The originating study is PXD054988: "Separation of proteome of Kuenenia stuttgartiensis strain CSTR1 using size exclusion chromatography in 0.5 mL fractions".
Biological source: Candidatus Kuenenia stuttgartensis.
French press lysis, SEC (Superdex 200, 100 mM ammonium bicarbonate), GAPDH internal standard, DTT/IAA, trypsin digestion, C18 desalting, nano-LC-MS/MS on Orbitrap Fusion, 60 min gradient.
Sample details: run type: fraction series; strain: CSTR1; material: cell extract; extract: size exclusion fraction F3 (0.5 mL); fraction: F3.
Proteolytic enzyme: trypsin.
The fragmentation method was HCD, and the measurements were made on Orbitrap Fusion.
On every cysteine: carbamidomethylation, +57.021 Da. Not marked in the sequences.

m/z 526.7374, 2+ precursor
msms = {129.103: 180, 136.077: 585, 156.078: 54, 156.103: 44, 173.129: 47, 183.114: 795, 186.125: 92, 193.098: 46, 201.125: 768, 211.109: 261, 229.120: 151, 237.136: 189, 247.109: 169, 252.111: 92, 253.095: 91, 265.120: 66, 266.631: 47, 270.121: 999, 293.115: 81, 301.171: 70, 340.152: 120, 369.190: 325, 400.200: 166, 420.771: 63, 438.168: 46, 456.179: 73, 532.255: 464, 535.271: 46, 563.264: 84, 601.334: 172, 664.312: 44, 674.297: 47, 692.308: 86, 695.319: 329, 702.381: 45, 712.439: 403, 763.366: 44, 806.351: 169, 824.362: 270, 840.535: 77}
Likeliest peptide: EVEYYVHN
Confidence: very high, 99%
Also possible: none
Modifications: none
Chemical formula: C48H65N11O16
Theoretical neutral mass: 1051.4611 Da
Residues whose order the peaks leave open: E1-V2, H7-N8
Fragment assignments: 270.121 [y(2)]; 369.190 [y(3)]; 532.255 [y(4)]; 266.631 [y(4)++]; 695.319 [y(5)]; 824.362 [y(6)]; 229.120 [b(2)]; 252.111 [y(2)-H2O]; 253.095 [y(2)-NH3]; 806.351 [y(6)-H2O]; 211.109 [b(2)-H2O]; 340.152 [b(3)-H2O]; 201.125 [a(2)]; 237.136 [internal VH]; 265.120 [internal EY-CO]; 293.115 [internal EY]; 400.200 [internal YVH]; 438.168 [internal EYY-H2O]; 456.179 [internal EYY]; 563.264 [internal YYVH]; 136.077 [imm. Y]